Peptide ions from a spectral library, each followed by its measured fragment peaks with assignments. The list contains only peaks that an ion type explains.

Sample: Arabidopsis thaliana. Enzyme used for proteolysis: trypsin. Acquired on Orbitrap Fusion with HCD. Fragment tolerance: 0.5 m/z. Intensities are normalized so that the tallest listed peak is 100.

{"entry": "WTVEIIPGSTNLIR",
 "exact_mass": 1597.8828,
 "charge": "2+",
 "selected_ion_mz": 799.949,
 "mass": [260.20, 270.05, 369.18, 383.19, 387.11, 488.27, 516.27, 517.25, 601.31, 611.43, 629.37, 630.35, 724.34, 760.43, 821.49, 840.44, 857.51, 858.49, 970.61, 971.61, 1083.63, 1084.60, 1085.56, 1212.67, 1213.65],
 "h": [5, 9, 8, 3, 3, 3, 14, 5, 4, 6, 9, 4, 3, 4, 7, 4, 100, 57, 26, 20, 13, 11, 5, 13, 10],
 "annotation": ["a2+", "b2-H2O+", "b3-H2O+", "y3-H2O+", "b3+", "a4+", "b4+", "b4+ iso1", "a5+", "b5-H2O+", "b5+", "b5+ iso1", "b6-H2O+", "y7+", "b7-H2O+", "y8-NH3+", "y8+", "y8+ iso1", "y9+", "y9+ iso1", "y10+", "b10+", "b10+ iso1", "y11+", "y11+ iso1"]}
Certainty: firm